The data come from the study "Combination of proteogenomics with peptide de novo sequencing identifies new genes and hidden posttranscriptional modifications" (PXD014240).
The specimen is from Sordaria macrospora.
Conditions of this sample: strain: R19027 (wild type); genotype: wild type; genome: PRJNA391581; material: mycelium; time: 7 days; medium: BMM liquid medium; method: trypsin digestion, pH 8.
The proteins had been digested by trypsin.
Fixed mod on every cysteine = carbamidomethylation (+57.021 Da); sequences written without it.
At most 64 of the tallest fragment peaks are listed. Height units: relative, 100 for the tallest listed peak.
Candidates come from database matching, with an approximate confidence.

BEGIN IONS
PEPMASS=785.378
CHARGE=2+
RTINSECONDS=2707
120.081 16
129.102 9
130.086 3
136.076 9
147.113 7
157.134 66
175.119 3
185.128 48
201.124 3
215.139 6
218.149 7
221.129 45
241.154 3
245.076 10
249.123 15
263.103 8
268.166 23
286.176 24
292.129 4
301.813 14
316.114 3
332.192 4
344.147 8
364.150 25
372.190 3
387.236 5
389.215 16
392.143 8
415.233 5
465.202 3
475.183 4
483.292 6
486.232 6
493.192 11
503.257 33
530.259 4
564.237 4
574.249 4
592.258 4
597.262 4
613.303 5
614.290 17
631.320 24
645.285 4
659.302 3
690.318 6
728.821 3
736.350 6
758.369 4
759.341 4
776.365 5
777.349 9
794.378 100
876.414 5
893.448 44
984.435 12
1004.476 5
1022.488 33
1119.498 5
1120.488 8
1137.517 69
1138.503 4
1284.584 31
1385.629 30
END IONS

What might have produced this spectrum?
AITFDEVYQNGNAK
Conf.: 0.99

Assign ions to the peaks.
794.378 (y7), 1137.517 (y10), 157.134 (a2), 185.128 (b2), 221.129 (internal TF-CO), 893.448 (y8), 503.257 (y5), 1022.488 (y9), 1284.584 (y11), 1385.629 (y12), 364.150 (internal TFD), 286.176 (b3), 631.320 (y6), 268.166 (b3-H2O), 614.290 (y6-NH3), 389.215 (y4), 120.081 (immonium F), 249.123 (internal TF), 493.192 (internal TFDE), 245.076 (internal DE), 129.102 (y1-H2O), 777.349 (y7-NH3), 136.076 (immonium Y), 344.147 (internal DEV), 392.143 (internal FDE), 263.103 (internal FD), 1120.488 (y10-NH3), 147.113 (y1), 218.149 (y2), 486.232 (y5-NH3), 215.139 (internal IT), 876.414 (y8-NH3), 1119.498 (y10-H2O), 1004.476 (y9-H2O), 415.233 (b4-H2O), 530.259 (b5-H2O), 758.369 (b7-H2O), 332.192 (y3), 292.129 (internal YQ), 659.302 (b6-H2O), 130.086 (y1-NH3), 201.124 (y2-NH3), 372.190 (y4-NH3)